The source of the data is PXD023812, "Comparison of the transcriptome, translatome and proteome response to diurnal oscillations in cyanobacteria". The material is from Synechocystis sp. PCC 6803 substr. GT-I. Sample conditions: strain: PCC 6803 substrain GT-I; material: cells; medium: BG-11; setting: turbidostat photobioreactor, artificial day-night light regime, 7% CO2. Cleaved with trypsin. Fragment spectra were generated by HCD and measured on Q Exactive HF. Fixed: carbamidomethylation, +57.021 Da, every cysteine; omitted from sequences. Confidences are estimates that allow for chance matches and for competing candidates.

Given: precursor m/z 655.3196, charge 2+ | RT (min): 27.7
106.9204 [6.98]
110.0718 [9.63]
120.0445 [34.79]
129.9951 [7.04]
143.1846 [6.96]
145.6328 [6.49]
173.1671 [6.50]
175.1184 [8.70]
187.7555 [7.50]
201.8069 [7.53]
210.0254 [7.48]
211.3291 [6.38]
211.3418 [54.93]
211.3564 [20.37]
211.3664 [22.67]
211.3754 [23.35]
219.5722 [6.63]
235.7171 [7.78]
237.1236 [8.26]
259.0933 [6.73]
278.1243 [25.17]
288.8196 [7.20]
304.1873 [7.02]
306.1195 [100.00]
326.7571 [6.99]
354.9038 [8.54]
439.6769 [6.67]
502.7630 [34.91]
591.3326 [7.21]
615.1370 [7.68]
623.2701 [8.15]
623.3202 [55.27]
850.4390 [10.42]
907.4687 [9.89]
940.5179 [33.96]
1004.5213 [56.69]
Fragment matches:
- 175.1184: y1
- 850.4390: y7
- 907.4687: y8
- 1004.5213: y9
- 502.7630: y9^2
- 306.1195: b3
- 940.5179: y9-CH4SO
- 278.1243: a3
- 623.3202: p-CH4SO^2
- 110.0718: immonium H
Top hit: [Gln->pyro-Glu]-QGHPGSIM[Oxidation]SLQR 0.90
PTMs: cyclisation to pyroglutamate on the N-terminus and oxidation on M8; Elemental formula: C54H88N18O18S; Precursor error: +0.1 ppm; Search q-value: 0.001; Source protein: Sll0284 protein (sll0284, Q55912); Taxon: Synechocystis sp.; Neutral mass: 1308.625 Da; Residues the ladder does not order: Q1-H3, S6-Q11